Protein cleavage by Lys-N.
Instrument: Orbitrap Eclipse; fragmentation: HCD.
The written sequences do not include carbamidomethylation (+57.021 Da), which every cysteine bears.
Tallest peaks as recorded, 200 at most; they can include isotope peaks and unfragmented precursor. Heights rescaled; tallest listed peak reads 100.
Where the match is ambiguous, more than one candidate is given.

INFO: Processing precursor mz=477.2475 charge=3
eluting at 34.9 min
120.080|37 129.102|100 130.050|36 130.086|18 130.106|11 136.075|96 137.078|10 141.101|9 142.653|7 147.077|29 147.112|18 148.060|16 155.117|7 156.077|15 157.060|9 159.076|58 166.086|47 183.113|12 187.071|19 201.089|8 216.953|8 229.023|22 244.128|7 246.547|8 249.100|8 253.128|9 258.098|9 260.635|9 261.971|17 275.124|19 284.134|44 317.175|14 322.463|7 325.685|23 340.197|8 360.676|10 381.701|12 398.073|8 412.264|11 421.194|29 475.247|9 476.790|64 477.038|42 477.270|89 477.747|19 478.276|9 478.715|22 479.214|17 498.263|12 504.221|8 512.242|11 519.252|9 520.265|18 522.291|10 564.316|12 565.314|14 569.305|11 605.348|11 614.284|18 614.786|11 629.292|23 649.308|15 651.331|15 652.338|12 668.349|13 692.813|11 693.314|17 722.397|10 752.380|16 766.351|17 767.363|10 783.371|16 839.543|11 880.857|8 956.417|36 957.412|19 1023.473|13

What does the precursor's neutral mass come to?
It comes to 1428.721 Da, via (m/z − 1.00728) × 3.

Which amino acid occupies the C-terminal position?
Lysine, K.

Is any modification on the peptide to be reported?
No, none.

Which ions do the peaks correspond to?
120.080: imm. F, 129.102: y1-H2O+, 130.086: y1-NH3+, 130.106: y1-H2O+ isotope, 136.075: imm. Y, 137.078: imm. Y isotope, 147.112: y1+, 498.263: b4-NH3+, 512.242: b8++, 522.291: y4+, 651.331: y5+, 652.338: y5+ isotope, 752.380: y6+, 1023.473: b8+

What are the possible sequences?
KRETYTEDFIK (almost certain)

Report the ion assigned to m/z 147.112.
The peak at m/z 147.112 comes from y1+, that is, the last residue (K), charge 1+.

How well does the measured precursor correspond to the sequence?
We calculate m/z 477.2489, so the error is -3.0 ppm.